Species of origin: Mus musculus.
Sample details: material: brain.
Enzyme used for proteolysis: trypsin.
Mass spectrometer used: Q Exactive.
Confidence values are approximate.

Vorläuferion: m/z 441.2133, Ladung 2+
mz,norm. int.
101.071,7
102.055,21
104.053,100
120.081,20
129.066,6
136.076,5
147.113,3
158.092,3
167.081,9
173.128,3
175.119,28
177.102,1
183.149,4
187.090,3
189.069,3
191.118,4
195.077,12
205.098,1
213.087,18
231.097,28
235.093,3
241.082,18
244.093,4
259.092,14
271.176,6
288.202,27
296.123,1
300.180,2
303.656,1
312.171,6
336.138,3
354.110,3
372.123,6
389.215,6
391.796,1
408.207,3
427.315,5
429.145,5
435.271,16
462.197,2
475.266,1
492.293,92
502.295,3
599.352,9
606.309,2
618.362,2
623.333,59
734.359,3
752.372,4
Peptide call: EEMGFLR
Match confidence: firm, 99%
Formula: C38H60N10O12S | Calculated monoisotopic mass: 880.4113 Da | Precursor error: +0.9 ppm | Intensity explained: 80% | Bond coverage: 6 of 6 | Order not shown by the fragments: none
Peaks accounted for: 102.055 a1; 104.053 immonium M; 120.081 immonium F; 158.092 y1-17; 175.119 y1; 177.102 internal GF-28; 189.069 internal MG; 205.098 internal GF; 231.097 a2; 241.082 b2-18; 259.092 b2; 271.176 y2-17; 288.202 y2; 303.656 y5-17(2+); 312.171 y5(2+); 336.138 internal MGF; 372.123 b3-18; 429.145 b4-18; 435.271 y3; 475.266 y4-17; 492.293 y4; 606.309 y5-17; 623.333 y5; 734.359 y6-18; 752.372 y6